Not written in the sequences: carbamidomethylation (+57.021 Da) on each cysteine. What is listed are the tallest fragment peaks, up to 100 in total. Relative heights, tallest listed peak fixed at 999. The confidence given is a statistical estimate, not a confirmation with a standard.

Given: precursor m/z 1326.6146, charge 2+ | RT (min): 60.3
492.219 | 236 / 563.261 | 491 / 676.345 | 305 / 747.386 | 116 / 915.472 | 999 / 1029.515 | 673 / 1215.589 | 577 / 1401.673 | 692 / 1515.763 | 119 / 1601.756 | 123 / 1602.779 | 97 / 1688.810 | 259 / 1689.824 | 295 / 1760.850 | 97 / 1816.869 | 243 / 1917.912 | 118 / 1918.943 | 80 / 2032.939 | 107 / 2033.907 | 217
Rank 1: AFSGEGADTGASSLWWNPAAIAGMER 90%
PTMs: none
Share of listed intensity explained: 87%
Backbone bonds with an ion: 12 of 25
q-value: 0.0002
Precursor neutral mass: 2651.215 Da
Peak annotations:
ion	m/z
y4	492.219
y5	563.261
y6	676.345
y7	747.386
y9	915.472
y10	1029.515
y11	1215.589
y12	1401.673
y15	1688.810
y17	1816.869
y18	1917.912
y19	2032.939
y15 isotope	1689.824

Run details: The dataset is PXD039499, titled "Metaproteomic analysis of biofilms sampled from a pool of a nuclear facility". Sample details: organism: biofilm bacterial community (Sphingomonas, Caulobacter, Acidovorax); material: biofilm scraped from pool wall; setting: storage pool for radioactive materials in a nuclear facility. Proteolysis: trypsin. Instrument = Q Exactive HF.